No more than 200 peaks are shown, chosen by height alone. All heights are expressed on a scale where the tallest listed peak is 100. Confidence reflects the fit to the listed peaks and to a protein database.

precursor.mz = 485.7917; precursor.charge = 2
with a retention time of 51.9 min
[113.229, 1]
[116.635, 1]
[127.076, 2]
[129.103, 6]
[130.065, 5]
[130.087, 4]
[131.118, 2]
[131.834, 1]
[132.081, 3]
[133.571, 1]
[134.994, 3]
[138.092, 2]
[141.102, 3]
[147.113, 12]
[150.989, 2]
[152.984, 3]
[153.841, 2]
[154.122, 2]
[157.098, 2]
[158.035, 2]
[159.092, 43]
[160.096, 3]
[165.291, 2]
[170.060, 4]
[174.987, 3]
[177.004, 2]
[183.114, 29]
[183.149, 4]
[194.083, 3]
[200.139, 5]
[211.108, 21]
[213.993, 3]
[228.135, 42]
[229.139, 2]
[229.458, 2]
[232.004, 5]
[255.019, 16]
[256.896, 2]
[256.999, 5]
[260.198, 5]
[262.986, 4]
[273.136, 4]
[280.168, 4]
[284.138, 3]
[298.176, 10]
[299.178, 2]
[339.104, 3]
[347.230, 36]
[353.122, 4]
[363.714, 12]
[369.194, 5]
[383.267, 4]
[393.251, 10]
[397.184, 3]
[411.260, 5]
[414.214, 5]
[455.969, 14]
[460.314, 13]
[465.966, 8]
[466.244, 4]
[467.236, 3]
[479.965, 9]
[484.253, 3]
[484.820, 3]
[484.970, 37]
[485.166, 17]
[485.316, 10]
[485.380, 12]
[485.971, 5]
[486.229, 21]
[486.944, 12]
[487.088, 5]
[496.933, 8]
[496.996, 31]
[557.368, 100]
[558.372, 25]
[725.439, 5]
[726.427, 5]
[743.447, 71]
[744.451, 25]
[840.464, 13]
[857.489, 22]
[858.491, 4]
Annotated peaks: 147.113 -> y1, 260.198 -> y2, 347.230 -> y3, 460.314 -> y4, 557.368 -> y5, 743.447 -> y6, 857.489 -> y7, 228.135 -> b2, 414.214 -> b3, 129.103 -> y1-H2O, 130.087 -> y1-NH3, 725.439 -> y6-H2O, 726.427 -> y6-NH3, 363.714 -> y6-NH3 2+, 840.464 -> y7-NH3, 211.108 -> b2-NH3, 397.184 -> b3-NH3, 200.139 -> a2, 280.168 -> int(PIS-H2O), 284.138 -> int(WP), 298.176 -> int(PIS), 411.260 -> int(PISL), 484.253 -> int(WPIS), 159.092 -> imm(W), 160.096 -> imm(W) iso1, 229.139 -> b2 iso1, 299.178 -> int(PIS) iso1, 558.372 -> y5 iso1, 744.451 -> y6 iso1, 858.491 -> y7 iso1
Sequence: LNWPISLK (prob. 99%)
Molecular formula: C47H75N11O11
Calculated monoisotopic mass: 969.5648 Da
From protein: von Willebrand factor A domain-containing protein 3B (VWA3B, Q502W6)
Protein positions: 971-978
Measured neutral mass: 969.569 Da
Residues whose order the peaks leave open: none

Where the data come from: Derived from Homo sapiens. Digestion of the proteins employed trypsin. Method used for fragmentation: HCD.